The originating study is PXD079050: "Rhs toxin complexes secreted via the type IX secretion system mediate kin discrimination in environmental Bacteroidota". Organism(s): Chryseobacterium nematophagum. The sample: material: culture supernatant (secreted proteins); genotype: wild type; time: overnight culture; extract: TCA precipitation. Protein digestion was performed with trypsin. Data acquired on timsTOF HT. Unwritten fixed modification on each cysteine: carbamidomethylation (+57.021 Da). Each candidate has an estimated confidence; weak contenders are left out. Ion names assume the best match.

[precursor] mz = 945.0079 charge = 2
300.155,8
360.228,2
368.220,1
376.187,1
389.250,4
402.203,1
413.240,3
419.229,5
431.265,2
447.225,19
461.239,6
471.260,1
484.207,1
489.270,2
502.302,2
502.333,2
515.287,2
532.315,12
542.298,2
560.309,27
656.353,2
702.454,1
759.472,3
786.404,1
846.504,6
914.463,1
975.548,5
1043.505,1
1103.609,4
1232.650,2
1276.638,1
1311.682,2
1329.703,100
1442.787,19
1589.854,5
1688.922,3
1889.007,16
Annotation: 300.155 [b3], 360.228 [int. VFL], 376.187 [int. EVF], 389.250 [y3], 419.229 [a4], 447.225 [b4], 484.207 [int. PEQE], 489.270 [int. EVFL], 502.333 [y4], 532.315 [a5], 542.298 [b5-H2O], 560.309 [b5], 656.353 [y12-H2O 2+], 702.454 [y6], 759.472 [y7], 786.404 [b7], 846.504 [y8], 914.463 [b8], 975.548 [y9], 1043.505 [b9], 1103.609 [y10], 1232.650 [y11], 1311.682 [y12-H2O], 1329.703 [y12], 1442.787 [y13], 1589.854 [y14], 1688.922 [y15], 1889.007 [p]
Best hit: AEVFLPEQESGSLILTR
Estimated probability: 99%
Could also be: none in contention
Mods: none | Formula: C84H137N21O28 | Error: +3.7 ppm | Explained intensity: 93%